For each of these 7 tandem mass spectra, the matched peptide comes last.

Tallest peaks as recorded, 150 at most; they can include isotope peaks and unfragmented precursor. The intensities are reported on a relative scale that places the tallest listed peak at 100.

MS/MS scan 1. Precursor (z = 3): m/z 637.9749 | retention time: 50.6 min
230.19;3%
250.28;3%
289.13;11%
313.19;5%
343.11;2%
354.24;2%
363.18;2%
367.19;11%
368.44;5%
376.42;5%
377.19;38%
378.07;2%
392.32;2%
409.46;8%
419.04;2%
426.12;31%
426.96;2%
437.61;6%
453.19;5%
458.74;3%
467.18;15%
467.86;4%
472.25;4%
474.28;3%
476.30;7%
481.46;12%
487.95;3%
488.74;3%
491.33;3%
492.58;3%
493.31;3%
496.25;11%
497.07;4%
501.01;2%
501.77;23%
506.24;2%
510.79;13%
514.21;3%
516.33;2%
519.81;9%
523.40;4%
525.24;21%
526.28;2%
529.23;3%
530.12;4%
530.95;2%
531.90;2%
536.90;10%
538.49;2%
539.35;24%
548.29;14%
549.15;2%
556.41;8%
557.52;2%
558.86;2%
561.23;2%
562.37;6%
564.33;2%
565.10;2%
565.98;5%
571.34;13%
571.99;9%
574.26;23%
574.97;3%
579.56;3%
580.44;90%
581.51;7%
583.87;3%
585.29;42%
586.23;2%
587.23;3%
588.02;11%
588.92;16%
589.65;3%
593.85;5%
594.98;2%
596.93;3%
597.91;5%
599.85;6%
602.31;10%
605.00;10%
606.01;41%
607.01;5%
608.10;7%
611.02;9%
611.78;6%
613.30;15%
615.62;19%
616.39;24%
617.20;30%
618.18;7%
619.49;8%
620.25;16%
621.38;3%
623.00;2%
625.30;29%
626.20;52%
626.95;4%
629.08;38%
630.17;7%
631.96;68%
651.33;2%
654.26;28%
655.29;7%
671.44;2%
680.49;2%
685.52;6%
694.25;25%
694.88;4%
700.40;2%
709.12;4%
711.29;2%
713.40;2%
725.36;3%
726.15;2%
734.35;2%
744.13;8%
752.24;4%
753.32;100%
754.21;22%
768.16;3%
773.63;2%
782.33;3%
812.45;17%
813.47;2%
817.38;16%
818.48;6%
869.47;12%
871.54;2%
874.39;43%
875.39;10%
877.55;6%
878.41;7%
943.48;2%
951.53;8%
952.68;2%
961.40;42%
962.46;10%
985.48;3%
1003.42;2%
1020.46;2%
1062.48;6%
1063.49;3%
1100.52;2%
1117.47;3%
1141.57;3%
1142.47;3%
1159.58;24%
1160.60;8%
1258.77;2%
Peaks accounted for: 289.13 y2 +NR | 426.12 y3 +H | 525.24 y4 +V | 654.26 y5 +E | 817.38 y6 +Y | 409.46 y6++ | 874.39 y7 +G | 961.40 y8 +S | 481.46 y8++ | 1062.48 y9 +T | 1159.58 y10 +P | 580.44 y10++ | 367.19 b1 +[TMT6plex]-H | 496.25 b2 +E | 625.30 b3 +E | 753.32 b4 +Q | 377.19 b4++ | 951.53 b6 +PT | 519.81 b7++ +S | 548.29 b8++ +G | 694.25 b10++ +YE | 812.45 b12++ +VH | 869.47 b13++ +N | 571.34 y10-H2O++ | 510.79 b7-H2O++ | 539.35 b8-H2O++ | 631.96 prec-H2O+++ | 426.96 y3 13C | 497.07 b2 13C | 526.28 y4 13C | 655.29 y5 13C | 754.21 b4 13C | 818.48 y6 13C | 875.39 y7 13C | 952.68 b6 13C | 962.46 y8 13C | 1063.49 y9 13C | 1160.60 y10 13C
Peptide matches: {"[TMT6plex]-HEEQPTSGYEVHNR": 0.99}
PTMs: a TMT 6/10/11-plex tag on the N-terminus
Formula: C78[13C]4H123N24[15N]O28
Cleavages seen: 13 of 13
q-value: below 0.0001
Taxon: Rattus norvegicus
Stretches of unproven order: none

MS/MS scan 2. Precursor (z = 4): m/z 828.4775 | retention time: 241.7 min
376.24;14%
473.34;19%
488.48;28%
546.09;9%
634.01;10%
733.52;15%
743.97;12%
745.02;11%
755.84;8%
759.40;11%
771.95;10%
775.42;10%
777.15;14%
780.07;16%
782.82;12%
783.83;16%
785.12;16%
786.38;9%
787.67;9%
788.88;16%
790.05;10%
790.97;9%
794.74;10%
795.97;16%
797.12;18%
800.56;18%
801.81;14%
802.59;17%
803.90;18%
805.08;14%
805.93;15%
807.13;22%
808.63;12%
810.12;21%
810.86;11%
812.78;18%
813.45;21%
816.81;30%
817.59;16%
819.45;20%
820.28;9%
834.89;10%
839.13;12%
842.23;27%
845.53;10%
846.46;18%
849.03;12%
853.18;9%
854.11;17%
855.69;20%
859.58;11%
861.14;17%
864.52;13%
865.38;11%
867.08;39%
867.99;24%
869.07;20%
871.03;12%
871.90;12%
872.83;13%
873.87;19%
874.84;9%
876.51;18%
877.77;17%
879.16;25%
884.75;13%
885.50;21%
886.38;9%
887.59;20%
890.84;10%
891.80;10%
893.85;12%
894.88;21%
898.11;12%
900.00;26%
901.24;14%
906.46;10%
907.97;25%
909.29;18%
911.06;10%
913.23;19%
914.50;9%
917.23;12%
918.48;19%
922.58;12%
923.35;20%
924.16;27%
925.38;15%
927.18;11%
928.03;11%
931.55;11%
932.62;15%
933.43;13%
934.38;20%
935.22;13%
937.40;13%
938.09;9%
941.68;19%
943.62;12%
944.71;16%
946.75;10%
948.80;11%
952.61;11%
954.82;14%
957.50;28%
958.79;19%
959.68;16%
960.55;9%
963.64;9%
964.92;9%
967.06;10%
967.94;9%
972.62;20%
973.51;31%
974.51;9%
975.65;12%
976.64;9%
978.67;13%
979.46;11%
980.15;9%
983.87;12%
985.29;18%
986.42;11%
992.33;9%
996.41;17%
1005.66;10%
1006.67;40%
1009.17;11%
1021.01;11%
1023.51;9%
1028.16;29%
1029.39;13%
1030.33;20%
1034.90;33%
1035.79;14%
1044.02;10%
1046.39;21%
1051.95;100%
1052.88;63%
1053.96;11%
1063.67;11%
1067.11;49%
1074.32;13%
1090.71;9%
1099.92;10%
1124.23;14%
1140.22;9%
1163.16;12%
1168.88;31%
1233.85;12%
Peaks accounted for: 376.24 y1 +K[TMT6plex] | 733.52 y2 +K[TMT6plex] | 975.65 y4 +EI | 1090.71 y5 +D | 948.80 y12++ | 1005.66 y14++ +GG | 957.50 b7 | 867.08 b15++ | 973.51 b17++ +LV | 1168.88 b20++ +LYD | 976.64 y4 13C
Peptide matches: {"[TMT6plex]-GAWSNVLRGMGGAFVLVLYDEIK[TMT6plex]K[TMT6plex]": 0.99}
PTMs: a TMT 6/10/11-plex tag on the N-terminus, a TMT 6/10/11-plex tag on K23 and a TMT 6/10/11-plex tag on K24
Formula: C145[13C]12H251N34[15N]3O38S
Cleavages seen: 9 of 23
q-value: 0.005
Stretches of unproven order: G1-L7, R8-M10, A13-V15, L16-V17, L18-Y19, E21-I22

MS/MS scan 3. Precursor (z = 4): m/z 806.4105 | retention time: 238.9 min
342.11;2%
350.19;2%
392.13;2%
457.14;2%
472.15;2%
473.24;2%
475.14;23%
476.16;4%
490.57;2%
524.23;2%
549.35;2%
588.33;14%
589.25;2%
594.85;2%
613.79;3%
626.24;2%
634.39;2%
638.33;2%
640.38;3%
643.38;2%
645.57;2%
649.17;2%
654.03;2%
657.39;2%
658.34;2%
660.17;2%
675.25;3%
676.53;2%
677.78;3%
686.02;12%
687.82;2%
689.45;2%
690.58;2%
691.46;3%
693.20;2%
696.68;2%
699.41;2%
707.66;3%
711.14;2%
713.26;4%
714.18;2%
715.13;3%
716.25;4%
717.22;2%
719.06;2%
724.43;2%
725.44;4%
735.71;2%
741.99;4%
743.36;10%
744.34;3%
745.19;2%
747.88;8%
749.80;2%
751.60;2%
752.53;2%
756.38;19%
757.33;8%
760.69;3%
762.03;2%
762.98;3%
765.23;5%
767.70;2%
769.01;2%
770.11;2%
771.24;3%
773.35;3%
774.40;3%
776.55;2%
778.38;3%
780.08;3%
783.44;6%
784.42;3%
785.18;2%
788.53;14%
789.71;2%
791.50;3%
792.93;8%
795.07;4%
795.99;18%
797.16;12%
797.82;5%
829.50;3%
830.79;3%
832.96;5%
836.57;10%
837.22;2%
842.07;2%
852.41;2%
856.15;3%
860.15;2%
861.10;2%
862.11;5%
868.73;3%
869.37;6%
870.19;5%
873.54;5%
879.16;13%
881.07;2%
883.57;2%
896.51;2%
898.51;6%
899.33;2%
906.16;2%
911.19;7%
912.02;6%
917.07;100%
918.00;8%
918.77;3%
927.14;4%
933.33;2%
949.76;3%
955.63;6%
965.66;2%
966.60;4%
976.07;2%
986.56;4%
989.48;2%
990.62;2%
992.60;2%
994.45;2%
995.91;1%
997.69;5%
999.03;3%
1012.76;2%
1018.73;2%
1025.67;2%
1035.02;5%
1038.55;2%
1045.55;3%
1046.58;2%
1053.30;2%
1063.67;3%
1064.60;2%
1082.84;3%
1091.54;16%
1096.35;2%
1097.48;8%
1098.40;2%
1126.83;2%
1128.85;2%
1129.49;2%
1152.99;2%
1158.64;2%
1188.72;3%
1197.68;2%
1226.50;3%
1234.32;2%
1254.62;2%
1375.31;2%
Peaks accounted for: 475.14 y4 | 588.33 y5 +L | 716.25 y6 +Q | 829.50 y7 +I | 686.02 y10++ +PSK[TMT6plex] | 743.36 y11++ +D | 643.38 b4 | 756.38 b5 +L | 1097.48 b8 +PIM | 1226.50 b9 +E | 795.99 b12++ +SNY | 917.07 b20+++ | 836.57 b6-NH3 | 476.16 y4 13C | 589.25 y5 13C | 717.22 y6 13C | 757.33 b5 13C | 1098.40 b8 13C
Peptide matches: {"[TMT6plex]-ELNGLPIMESNYFDPSK[TMT6plex]IQLPEDD": 0.99}
PTMs: a TMT 6/10/11-plex tag on the N-terminus and a TMT 6/10/11-plex tag on K17
Formula: C138[13C]8H226N30[15N]2O47S
Cleavages seen: 11 of 23
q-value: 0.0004
Taxon: Rattus norvegicus
Stretches of unproven order: E1-G4, P6-M8, S10-Y12, P15-K17, P21-D24

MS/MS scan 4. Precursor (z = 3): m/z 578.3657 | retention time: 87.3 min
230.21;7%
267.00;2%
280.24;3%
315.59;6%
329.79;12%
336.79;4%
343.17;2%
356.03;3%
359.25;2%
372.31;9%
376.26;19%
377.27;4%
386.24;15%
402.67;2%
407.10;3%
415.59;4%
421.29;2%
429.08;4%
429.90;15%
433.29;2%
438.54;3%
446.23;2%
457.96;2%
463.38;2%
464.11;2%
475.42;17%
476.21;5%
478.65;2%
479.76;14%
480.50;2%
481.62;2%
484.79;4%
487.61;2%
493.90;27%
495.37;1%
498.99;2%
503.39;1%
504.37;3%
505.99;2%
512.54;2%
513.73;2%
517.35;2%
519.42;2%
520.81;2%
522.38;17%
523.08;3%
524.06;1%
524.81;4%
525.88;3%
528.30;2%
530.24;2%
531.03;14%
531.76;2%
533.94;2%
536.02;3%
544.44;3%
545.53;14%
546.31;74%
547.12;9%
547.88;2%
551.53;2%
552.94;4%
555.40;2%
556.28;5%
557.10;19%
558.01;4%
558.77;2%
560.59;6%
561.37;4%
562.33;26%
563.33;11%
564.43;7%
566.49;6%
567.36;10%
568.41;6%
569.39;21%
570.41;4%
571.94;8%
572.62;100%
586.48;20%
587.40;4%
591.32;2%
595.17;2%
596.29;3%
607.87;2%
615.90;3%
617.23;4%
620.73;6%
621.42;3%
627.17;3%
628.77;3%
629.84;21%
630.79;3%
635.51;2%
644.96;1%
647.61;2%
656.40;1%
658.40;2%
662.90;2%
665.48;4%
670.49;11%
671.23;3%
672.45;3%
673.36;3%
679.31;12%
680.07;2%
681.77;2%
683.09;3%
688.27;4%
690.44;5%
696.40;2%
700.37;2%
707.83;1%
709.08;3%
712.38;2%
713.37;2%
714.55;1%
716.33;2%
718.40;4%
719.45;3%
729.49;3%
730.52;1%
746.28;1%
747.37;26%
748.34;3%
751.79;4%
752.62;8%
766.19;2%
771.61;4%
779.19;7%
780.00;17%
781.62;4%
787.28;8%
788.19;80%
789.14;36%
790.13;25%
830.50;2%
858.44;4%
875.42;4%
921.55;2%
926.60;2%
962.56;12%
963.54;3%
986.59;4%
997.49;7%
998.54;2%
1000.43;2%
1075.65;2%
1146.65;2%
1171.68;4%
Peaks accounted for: 376.26 y1 +K[TMT6plex] | 475.42 y2 +V | 562.33 y3 +S | 690.44 y4 +Q | 747.37 y5 +G | 875.42 y6 +Q | 962.56 y7 +S | 1075.65 y8 +L | 329.79 b2++ +[TMT6plex]-K[TMT6plex]A | 771.61 b3 +L | 386.24 b3++ | 986.59 b5 +SQ | 493.90 b5++ | 522.38 b6++ +G | 1171.68 b7 +Q | 586.48 b7++ | 629.84 b8++ +S | 679.31 b9++ +V | 670.49 b9-H2O++ | 429.90 b4++ or y6-NH3++ | 572.62 prec-H2O+++ | 377.27 y1 13C | 563.33 y3 13C | 748.34 y5 13C | 963.54 y7 13C
Peptide matches: {"[TMT6plex]-K[TMT6plex]ALSQGQSVK[TMT6plex]": 0.99}
PTMs: a TMT 6/10/11-plex tag on the N-terminus, a TMT 6/10/11-plex tag on K1 and a TMT 6/10/11-plex tag on K10
Formula: C68[13C]12H140N17[15N]3O21
Cleavages seen: 8 of 9
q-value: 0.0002
Taxon: Rattus norvegicus
Stretches of unproven order: K1-A2

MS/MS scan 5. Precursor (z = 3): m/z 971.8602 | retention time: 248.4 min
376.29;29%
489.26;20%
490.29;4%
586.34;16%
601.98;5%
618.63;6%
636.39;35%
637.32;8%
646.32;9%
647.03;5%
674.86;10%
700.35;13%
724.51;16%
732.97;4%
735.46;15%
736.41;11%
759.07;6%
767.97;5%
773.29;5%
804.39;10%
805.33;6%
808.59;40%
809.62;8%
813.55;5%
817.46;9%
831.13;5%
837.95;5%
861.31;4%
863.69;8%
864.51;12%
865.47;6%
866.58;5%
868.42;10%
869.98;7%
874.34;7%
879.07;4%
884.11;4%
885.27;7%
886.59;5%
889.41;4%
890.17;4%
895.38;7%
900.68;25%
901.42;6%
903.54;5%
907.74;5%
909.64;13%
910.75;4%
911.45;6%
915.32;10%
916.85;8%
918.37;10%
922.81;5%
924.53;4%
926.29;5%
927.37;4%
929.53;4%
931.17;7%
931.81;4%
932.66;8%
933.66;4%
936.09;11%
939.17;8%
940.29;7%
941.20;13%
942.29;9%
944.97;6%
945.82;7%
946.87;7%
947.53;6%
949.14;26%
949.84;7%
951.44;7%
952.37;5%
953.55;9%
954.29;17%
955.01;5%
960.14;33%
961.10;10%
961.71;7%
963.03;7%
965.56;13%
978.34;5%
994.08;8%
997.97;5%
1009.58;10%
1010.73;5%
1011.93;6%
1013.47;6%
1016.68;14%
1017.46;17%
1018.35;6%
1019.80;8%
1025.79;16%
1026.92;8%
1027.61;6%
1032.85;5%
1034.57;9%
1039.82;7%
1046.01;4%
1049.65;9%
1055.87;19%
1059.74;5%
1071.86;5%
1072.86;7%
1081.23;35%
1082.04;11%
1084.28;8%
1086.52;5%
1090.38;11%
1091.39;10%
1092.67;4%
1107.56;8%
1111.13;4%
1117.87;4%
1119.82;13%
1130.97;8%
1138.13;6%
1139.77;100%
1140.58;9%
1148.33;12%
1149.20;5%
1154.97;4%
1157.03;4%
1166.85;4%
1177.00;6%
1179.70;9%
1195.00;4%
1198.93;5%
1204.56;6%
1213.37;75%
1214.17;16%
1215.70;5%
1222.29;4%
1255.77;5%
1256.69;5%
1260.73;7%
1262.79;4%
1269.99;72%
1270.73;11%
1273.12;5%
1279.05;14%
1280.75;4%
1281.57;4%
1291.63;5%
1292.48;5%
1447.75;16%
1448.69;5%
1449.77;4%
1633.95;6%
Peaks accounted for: 376.29 y1 +K[TMT6plex] | 489.26 y2 +L | 636.39 y3 +F | 735.46 y4 +V | 864.51 y5 +E | 965.56 y6 +T | 1179.70 y8 +TL | 1280.75 y9 +T | 1291.63 b9 | 646.32 b9++ | 1447.75 b11 +GV | 724.51 b11++ | 817.46 b13++ +SV | 918.37 b15++ +TT | 1025.79 b17++ +LT | 1139.77 b19++ +EV | 1213.37 b20++ +F | 1269.99 b21++ +L | 947.53 y6-H2O | 808.59 b13-H2O++ | 909.64 b15-H2O++ | 1016.68 b17-H2O++ | 1081.23 b18-H2O++ | 868.42 b14++ or b6-NH3 | 490.29 y2 13C | 637.32 y3 13C | 865.47 y5 13C | 1281.57 y9 13C | 1292.48 b9 13C | 1448.69 b11 13C
Peptide matches: {"[TMT6plex]-C[Carbamidomethyl]PDLGIENYGVSVTTLTEVFLK[TMT6plex]": 0.90}
PTMs: a TMT 6/10/11-plex tag on the N-terminus, carbamidomethylation on C1 and a TMT 6/10/11-plex tag on K22
Formula: C126[13C]8H215N27[15N]2O40S
Cleavages seen: 11 of 21
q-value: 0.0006
Taxon: Rattus norvegicus
Stretches of unproven order: C1-Y9, G10-V11, S12-V13

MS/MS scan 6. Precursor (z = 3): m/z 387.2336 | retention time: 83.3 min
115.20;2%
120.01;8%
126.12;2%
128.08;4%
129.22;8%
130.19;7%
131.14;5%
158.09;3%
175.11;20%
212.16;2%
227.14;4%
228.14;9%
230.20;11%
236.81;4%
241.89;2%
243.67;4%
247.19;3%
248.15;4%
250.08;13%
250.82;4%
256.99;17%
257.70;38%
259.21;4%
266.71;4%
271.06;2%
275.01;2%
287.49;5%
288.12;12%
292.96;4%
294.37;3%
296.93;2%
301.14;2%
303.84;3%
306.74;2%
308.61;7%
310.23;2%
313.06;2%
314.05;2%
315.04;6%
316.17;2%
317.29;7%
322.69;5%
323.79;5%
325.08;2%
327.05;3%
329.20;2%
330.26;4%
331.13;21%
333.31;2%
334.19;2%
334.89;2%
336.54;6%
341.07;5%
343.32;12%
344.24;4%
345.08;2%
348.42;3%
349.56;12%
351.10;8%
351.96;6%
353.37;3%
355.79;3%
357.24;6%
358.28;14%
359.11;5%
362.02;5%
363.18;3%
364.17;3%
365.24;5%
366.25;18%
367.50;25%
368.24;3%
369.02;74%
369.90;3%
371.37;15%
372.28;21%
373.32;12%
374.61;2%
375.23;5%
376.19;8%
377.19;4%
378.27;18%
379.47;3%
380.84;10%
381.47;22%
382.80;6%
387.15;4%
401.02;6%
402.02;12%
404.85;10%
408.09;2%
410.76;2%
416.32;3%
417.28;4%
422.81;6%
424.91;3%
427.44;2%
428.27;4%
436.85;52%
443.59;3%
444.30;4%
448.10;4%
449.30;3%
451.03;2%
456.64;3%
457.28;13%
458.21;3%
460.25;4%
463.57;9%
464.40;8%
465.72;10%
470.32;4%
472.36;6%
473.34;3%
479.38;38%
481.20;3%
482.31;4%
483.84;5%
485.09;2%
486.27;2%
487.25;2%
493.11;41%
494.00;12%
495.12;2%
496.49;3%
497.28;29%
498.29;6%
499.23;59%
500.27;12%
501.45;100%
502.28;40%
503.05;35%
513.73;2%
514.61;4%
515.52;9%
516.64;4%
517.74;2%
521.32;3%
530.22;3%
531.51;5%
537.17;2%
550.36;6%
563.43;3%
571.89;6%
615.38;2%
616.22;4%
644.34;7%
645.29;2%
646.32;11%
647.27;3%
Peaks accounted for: 175.11 y1 +R | 288.12 y2 +I | 499.23 y4 +PN | 250.08 y4++ | 646.32 y5 +F | 358.28 b1 +[TMT6plex]-Q | 257.70 b2++ +R | 331.13 b3++ +F | 436.85 b5++ +PN | 493.11 b6++ +I | 497.28 b2-NH3 | 402.02 y6++ or y3 | 381.47 prec-H2O+++ | 498.29 b2-NH3 13C | 500.27 y4 13C | 647.27 y5 13C
Peptide matches: {"[TMT6plex]-QRFPNIR": 0.99}
PTMs: a TMT 6/10/11-plex tag on the N-terminus
Formula: C49[13C]4H87N16[15N]O12
Cleavages seen: 5 of 6
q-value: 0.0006
Taxon: Rattus norvegicus
Stretches of unproven order: P4-N5

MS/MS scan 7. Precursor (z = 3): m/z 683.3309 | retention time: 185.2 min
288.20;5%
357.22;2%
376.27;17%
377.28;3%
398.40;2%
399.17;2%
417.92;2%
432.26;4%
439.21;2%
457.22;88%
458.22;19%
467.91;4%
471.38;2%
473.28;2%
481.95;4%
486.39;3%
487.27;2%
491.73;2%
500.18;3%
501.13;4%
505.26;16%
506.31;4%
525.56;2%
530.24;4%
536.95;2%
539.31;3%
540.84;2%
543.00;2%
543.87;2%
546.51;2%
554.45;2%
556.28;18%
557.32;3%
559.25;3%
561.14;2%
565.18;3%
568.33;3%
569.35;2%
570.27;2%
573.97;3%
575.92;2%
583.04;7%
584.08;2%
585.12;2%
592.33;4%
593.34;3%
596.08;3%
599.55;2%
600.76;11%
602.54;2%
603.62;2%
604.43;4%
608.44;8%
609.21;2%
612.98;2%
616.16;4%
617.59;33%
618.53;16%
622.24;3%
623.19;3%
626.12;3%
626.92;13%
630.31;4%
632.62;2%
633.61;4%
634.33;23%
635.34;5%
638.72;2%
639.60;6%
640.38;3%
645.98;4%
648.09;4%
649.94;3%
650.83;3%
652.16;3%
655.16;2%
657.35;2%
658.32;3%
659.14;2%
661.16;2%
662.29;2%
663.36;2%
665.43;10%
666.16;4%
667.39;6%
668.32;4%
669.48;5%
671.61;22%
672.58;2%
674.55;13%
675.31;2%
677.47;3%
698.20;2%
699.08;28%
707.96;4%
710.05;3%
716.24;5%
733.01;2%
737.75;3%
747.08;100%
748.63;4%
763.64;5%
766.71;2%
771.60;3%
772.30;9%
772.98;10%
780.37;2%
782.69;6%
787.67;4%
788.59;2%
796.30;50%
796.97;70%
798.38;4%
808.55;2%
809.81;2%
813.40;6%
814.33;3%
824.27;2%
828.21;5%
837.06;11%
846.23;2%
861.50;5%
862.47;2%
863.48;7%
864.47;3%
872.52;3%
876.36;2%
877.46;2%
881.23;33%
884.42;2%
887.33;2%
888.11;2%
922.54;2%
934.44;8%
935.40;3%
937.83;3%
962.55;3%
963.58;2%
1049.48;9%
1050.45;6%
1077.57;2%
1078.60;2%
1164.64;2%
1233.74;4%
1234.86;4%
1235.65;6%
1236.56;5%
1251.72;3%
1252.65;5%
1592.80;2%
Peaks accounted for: 457.22 y4 | 556.28 y5 +V | 813.40 y7 +QE | 530.24 b3 +[TMT6plex]-DGQ | 716.24 b4 +W | 863.48 b5 +F | 934.44 b6 +A | 1049.48 b7 +D | 1235.65 b8 +W | 747.08 b10++ +QE | 796.30 b11++ +V | 458.22 y4 13C | 557.32 y5 13C | 814.33 y7 13C | 864.47 b5 13C | 935.40 b6 13C | 1050.45 b7 13C | 1236.56 b8 13C
Peptide matches: {"[TMT6plex]-DGQWFADWQEVPQGR": 0.99}
PTMs: a TMT 6/10/11-plex tag on the N-terminus
Formula: C90[13C]4H131N24[15N]O27
Cleavages seen: 8 of 14
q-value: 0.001
Taxon: Rattus norvegicus
Stretches of unproven order: D1-Q3, Q9-E10, P12-R15

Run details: In terms of species, the sample is from Rattus norvegicus. Sample conditions: strain: Han Wistar (RjHan:WI); time: 12 weeks on diet; diet: CDAA and CSAA animals mixed in one TMT plex. The protease here was trypsin. Instrument: Orbitrap Fusion Lumos; fragmentation: CID. Fragment tolerance: 0.5 m/z.